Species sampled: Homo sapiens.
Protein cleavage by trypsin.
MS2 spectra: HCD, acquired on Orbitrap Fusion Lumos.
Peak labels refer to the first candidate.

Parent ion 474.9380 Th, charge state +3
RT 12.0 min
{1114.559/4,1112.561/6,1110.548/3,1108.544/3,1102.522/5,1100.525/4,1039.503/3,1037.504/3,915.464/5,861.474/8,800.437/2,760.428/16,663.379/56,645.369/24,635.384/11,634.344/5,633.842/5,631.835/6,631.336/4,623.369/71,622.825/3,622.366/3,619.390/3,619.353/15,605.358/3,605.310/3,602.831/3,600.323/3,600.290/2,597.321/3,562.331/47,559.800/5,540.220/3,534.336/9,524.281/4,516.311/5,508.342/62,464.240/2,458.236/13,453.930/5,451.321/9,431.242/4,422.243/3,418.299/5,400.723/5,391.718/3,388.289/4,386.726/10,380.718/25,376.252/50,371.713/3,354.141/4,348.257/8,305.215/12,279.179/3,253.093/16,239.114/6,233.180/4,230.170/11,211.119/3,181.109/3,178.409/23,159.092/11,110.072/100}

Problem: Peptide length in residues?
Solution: 7 residues.

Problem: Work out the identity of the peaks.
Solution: y1 +K[+304.2071] at 451.321, y2 +G at 508.342, y3 +D at 623.369, y4 +H at 760.428, y4++ at 380.718, y5 +T at 861.474, y5++ at 431.242, y6++ +W at 524.281, b1 +[+304.2071]-A at 376.252, b2 +W at 562.331, b3 +T at 663.379, b4 +H at 800.437, b4++ at 400.723, b5 +D at 915.464, b5++ at 458.236, y3-H2O at 605.358, y4-H2O++ at 371.713, b3-H2O at 645.369, b4-H2O++ at 391.718, a1 at 348.257, a2 at 534.336, a3 at 635.384, internal-TH-CO at 211.119, internal-TH at 239.114, internal-HD at 253.093, internal-THD at 354.141, internal-WTHD at 540.220, Imm-H at 110.072, Imm-W at 159.092, tag ion at 305.215

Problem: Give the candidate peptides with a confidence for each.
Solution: [+304.2071]-AWTHDGK[+304.2071]
Assignment confidence: firm

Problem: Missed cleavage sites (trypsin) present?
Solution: No.

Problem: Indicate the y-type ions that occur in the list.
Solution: y1, y2, y3, y4, y5 and y6.

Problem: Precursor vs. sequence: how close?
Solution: The m/z should be 474.9377 in theory, so the error is +0.7 ppm.